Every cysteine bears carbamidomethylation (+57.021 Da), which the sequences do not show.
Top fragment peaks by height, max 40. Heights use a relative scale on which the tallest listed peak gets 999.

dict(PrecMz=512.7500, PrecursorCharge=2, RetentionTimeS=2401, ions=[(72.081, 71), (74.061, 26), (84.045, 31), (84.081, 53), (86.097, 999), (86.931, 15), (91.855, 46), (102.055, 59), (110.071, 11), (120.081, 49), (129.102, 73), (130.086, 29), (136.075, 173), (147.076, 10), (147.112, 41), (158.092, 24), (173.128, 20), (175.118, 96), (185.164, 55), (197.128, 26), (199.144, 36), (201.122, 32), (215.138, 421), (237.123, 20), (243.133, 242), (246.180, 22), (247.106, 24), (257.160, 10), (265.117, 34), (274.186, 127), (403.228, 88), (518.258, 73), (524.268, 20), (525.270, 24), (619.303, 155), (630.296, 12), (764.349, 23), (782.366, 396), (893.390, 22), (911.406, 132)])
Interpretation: IEYTDEVR, probability 0.99
Modified residues: none; Explained intensity: 85%; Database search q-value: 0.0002; Precursor neutral mass: 1023.485 Da; Residues the ladder does not order: none
Explained peaks: 72.081 (V immonium) | 74.061 (T immonium) | 84.045 (E-H2O immonium) | 86.097 (L/I immonium) | 102.055 (E immonium) | 136.075 (Y immonium) | 158.092 (y1-NH3) | 175.118 (y1) | 215.138 (a2) | 237.123 (int. YT-CO) | 243.133 (b2) | 247.106 (int. YT-H2O) | 257.160 (y2-NH3) | 265.117 (int. YT) | 274.186 (y2) | 403.228 (y3) | 518.258 (y4) | 619.303 (y5) | 764.349 (y6-H2O) | 782.366 (y6) | 893.390 (y7-H2O) | 911.406 (y7)

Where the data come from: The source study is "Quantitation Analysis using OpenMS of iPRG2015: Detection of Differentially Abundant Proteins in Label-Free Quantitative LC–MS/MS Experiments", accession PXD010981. The analysed material came from Saccharomyces cerevisiae. Recorded for this sample: strain: S288c (ATCC 204508); material: tryptic digest of whole cells with spiked-in protein digests; spike-in mixture: sample 1. Proteins were cut into peptides with trypsin. Fragmentation by HCD; spectra measured on Q Exactive.